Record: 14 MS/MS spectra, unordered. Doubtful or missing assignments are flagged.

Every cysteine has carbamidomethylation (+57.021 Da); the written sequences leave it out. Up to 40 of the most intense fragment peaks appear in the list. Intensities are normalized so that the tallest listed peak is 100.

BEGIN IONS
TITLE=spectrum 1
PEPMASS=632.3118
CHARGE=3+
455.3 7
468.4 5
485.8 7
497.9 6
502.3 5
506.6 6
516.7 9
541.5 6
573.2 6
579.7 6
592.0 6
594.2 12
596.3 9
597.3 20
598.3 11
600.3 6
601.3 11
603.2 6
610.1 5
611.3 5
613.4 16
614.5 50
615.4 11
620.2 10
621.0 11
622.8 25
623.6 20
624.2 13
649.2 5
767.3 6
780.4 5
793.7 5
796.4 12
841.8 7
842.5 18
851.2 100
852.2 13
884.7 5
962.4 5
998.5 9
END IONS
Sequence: GHPPSHATINSFGTCIAK [80%]
Peak annotations: 649.2 -> y_6+ | 796.4 -> y_7+ | 851.2 -> y_16++ | 613.4 -> b_6+ | 624.2 -> b_12++ | 597.3 -> y_11-H2O++ | 767.3 -> b_8-H2O+

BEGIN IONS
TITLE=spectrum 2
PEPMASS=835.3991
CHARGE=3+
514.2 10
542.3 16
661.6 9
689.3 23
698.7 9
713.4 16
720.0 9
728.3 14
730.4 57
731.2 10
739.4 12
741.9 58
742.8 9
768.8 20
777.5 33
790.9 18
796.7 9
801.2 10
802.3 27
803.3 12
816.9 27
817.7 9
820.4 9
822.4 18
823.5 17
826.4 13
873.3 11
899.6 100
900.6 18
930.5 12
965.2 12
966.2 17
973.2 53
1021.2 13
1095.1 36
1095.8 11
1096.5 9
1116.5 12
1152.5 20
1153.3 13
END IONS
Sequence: EADPFFLMAGPNVIESEEHIMK [90%]
Peak annotations: 873.3 -> y_7+ | 713.4 -> y_12++ | 741.9 -> y_13++ | 777.5 -> y_14++ | 899.6 -> y_16++ | 973.2 -> y_17++ | 1095.1 -> y_19++ | 730.4 -> y_19+++ | 1152.5 -> y_20++ | 820.4 -> b_7+ | 816.9 -> b_15++ | 542.3 -> b_5-H2O+ | 689.3 -> b_6-H2O+

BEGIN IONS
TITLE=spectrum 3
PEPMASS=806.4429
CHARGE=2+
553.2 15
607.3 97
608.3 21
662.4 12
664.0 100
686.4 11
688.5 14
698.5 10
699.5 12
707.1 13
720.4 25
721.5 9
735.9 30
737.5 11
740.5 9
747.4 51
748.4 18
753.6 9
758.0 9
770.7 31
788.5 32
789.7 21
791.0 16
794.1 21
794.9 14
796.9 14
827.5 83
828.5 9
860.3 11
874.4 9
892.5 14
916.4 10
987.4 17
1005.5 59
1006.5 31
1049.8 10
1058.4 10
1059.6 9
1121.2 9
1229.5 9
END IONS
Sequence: GDLPPLDLAIPSTFR [80%]
Peak annotations: 607.3 -> y_5+ | 720.4 -> y_6+ | 1229.5 -> y_11+ | 664.0 -> y_12++ | 892.5 -> b_9+ | 1005.5 -> b_10+ | 874.4 -> b_9-H2O+ | 987.4 -> b_10-H2O+ | 608.3 -> y_5+ isotope | 721.5 -> y_6+ isotope | 1006.5 -> b_10+ isotope

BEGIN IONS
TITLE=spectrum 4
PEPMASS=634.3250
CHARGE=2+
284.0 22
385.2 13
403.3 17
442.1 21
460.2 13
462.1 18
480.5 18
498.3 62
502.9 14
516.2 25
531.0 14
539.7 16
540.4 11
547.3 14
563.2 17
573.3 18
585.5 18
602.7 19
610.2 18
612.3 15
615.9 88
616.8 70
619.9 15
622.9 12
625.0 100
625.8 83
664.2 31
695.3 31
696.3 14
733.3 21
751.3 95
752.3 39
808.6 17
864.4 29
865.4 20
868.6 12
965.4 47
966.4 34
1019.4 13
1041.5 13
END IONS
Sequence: no confident match

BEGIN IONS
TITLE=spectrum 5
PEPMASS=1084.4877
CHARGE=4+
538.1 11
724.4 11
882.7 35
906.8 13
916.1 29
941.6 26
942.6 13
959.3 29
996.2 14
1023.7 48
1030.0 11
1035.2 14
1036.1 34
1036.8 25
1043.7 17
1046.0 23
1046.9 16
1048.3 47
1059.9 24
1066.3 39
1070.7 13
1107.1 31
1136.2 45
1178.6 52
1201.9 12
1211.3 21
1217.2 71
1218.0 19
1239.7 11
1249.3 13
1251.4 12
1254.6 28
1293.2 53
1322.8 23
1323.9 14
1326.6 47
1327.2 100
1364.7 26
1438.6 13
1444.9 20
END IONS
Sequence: no confident match

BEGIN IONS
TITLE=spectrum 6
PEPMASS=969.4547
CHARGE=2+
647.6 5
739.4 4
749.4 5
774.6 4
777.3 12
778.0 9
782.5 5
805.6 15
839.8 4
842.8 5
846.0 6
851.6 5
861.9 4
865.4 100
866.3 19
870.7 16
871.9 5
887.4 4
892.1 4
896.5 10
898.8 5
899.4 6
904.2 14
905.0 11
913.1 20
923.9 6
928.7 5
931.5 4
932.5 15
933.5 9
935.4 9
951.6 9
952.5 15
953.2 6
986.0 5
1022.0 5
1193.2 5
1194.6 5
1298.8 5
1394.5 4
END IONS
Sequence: unidentified

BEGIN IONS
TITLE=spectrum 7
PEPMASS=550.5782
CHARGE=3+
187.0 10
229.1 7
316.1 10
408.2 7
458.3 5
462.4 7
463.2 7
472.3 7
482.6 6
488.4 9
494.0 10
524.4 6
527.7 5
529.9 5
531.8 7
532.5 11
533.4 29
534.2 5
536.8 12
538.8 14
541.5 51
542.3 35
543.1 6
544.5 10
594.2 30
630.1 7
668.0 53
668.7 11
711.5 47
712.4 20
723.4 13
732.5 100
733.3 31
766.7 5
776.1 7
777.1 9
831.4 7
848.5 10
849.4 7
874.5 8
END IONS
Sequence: GEEFDEKPEEPSEK [85%]
Peak annotations: 408.2 -> y_7++ | 472.3 -> y_8++ | 536.8 -> y_9++ | 594.2 -> y_10++ | 668.0 -> y_11++ | 732.5 -> y_12++ | 187.0 -> b_2+ | 316.1 -> b_3+ | 723.4 -> y_12-H2O++ | 544.5 -> p-H2O+++

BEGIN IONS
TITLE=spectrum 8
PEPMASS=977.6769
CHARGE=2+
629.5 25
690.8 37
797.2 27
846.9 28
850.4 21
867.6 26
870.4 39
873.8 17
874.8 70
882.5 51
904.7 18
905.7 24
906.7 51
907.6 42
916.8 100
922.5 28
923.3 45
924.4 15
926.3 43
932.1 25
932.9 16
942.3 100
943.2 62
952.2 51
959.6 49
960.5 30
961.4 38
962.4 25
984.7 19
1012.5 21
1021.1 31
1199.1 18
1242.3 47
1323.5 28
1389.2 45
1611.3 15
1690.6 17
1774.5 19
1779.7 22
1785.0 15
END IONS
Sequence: no confident match

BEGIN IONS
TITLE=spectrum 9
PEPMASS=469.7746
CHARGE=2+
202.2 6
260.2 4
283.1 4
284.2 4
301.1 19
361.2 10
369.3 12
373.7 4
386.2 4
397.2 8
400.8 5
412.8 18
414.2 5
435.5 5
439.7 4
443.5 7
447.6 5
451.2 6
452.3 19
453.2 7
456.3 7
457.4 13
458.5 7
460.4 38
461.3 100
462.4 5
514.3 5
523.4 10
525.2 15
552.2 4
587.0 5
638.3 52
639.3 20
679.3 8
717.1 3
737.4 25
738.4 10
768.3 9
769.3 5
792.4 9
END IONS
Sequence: NSVIQHIK [99%]
Peak annotations: 260.2 -> y_2+ | 397.2 -> y_3+ | 638.3 -> y_5+ | 737.4 -> y_6+ | 369.3 -> y_6++ | 412.8 -> y_7++ | 202.2 -> b_2+ | 301.1 -> b_3+ | 414.2 -> b_4+ | 679.3 -> b_6+ | 792.4 -> b_7+ | 283.1 -> b_3-H2O+ | 284.2 -> b_3-NH3+ | 386.2 -> a_4+ | 514.3 -> a_5+ | 525.2 -> y_4+ or b_5-NH3+ | 460.4 -> p-H2O++ | 639.3 -> y_5+ isotope | 738.4 -> y_6+ isotope

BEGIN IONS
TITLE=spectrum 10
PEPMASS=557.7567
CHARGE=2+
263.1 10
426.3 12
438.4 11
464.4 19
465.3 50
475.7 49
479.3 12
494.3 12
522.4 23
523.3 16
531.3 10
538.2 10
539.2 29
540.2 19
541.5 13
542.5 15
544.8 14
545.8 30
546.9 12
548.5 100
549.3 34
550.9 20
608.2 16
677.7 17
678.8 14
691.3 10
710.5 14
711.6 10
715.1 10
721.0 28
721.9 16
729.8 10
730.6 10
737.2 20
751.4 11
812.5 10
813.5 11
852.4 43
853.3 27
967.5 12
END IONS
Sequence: FDDENFSLK [90%]
Peak annotations: 494.3 -> y_4+ | 608.2 -> y_5+ | 737.2 -> y_6+ | 852.4 -> y_7+ | 967.5 -> y_8+ | 263.1 -> b_2+ | 548.5 -> p-H2O++ | 853.3 -> y_7+ isotope

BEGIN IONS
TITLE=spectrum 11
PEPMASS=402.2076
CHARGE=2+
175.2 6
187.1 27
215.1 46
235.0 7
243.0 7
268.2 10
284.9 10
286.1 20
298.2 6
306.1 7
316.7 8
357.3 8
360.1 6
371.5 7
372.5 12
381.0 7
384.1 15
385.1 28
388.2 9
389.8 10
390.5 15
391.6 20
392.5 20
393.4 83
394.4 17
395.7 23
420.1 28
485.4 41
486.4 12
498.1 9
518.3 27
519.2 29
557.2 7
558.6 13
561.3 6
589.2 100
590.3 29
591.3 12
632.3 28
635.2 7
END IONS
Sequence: TIAPDMR [35%]
Peak annotations: 175.2 -> y_1+ | 306.1 -> y_2+ | 518.3 -> y_4+ | 589.2 -> y_5+ | 215.1 -> b_2+ | 286.1 -> b_3+ | 498.1 -> b_5+ | 268.2 -> b_3-H2O+ | 187.1 -> a_2+ | 393.4 -> p-H2O++ | 590.3 -> y_5+ isotope

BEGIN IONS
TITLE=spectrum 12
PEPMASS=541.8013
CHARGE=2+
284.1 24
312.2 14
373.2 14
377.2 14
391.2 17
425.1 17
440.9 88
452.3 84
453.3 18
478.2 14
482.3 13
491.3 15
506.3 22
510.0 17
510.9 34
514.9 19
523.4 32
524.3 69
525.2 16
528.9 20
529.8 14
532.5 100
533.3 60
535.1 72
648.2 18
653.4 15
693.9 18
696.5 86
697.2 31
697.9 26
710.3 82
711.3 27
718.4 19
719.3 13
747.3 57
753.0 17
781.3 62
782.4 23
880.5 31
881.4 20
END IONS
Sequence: TTVAGEVLHR [98%]
Peak annotations: 312.2 -> y_2+ | 425.1 -> y_3+ | 524.3 -> y_4+ | 653.4 -> y_5+ | 710.3 -> y_6+ | 781.3 -> y_7+ | 391.2 -> y_7++ | 880.5 -> y_8+ | 440.9 -> y_8++ | 491.3 -> y_9++ | 373.2 -> b_4+ | 506.3 -> y_4-H2O+ | 284.1 -> b_3-H2O+ | 532.5 -> p-H2O++ | 525.2 -> y_4+ isotope | 711.3 -> y_6+ isotope | 782.4 -> y_7+ isotope | 881.4 -> y_8+ isotope

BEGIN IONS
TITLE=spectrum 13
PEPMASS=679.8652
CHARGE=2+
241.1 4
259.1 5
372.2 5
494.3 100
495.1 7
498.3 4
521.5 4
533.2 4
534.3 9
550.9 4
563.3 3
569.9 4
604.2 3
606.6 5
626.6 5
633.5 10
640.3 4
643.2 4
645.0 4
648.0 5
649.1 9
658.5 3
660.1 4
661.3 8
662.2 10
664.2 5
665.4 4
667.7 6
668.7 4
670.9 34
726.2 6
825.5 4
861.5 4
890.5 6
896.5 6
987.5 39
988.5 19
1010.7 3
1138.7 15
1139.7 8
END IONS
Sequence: EEIPPLFDTLGK [80%]
Peak annotations: 533.2 -> y_5+ | 890.5 -> y_8+ | 987.5 -> y_9+ | 494.3 -> y_9++ | 550.9 -> y_10++ | 259.1 -> b_2+ | 372.2 -> b_3+ | 662.2 -> y_6-H2O+ | 241.1 -> b_2-H2O+ | 661.3 -> b_6-H2O+ | 670.9 -> p-H2O++ | 988.5 -> y_9+ isotope

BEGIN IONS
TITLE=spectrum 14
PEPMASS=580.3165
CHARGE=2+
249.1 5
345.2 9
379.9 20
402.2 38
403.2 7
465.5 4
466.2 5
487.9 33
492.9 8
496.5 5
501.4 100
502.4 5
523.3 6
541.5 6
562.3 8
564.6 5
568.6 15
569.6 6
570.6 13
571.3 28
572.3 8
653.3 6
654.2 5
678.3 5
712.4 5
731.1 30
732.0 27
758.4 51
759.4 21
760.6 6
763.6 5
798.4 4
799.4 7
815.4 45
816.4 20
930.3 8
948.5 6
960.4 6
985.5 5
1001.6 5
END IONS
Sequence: SAWGPPYLIR [95%]
Peak annotations: 758.4 -> y_6+ | 379.9 -> y_6++ | 815.4 -> y_7+ | 1001.6 -> y_8+ | 501.4 -> y_8++ | 345.2 -> b_3+ | 402.2 -> b_4+ | 985.5 -> b_9+ | 798.4 -> y_7-NH3+ | 571.3 -> p-H2O++ | 403.2 -> b_4+ isotope | 816.4 -> y_7+ isotope

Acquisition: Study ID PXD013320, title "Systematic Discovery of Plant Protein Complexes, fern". Sampled organism(s): Ceratopteris richardii. Cleavage enzyme: trypsin. Instrument for these spectra: Orbitrap Fusion. Fragment tolerance: 0.5 m/z.